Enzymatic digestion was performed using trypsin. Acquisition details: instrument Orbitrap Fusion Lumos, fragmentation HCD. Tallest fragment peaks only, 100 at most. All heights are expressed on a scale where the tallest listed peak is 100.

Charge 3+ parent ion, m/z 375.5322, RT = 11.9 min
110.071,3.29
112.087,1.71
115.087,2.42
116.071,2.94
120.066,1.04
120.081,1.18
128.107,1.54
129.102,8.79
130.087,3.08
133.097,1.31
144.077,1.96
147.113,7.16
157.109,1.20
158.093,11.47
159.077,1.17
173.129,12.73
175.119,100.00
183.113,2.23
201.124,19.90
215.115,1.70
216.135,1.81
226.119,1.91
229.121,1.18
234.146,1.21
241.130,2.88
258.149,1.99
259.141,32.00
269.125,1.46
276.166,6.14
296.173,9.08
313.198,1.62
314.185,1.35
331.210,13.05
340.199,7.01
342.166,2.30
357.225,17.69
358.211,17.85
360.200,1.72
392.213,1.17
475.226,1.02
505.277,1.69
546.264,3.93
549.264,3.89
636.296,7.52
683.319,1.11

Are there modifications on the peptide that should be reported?
No, nothing to report.

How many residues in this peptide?
It contains 10 residues.

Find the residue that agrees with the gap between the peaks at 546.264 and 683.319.
The distance between the peaks is 137.055, which fits the residue mass of histidine (H), 137.059.

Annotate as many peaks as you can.
110.07 imm H
112.09 imm R-NH3
157.11 y1-H2O
158.09 y1-NH3
175.12 y1
216.14 a2
226.12 b2-H2O
342.17 y6++
360.20 y3
475.23 y4
505.28 y9++
546.26 y5
683.32 y6

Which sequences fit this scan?
DKVVHADNAR - 0.99

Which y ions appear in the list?
y1, y3, y4, y5, y6 and y9.

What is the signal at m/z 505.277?
m/z 505.277 represents y9++, namely the last 9 residues (KVVHADNAR), charge 2+.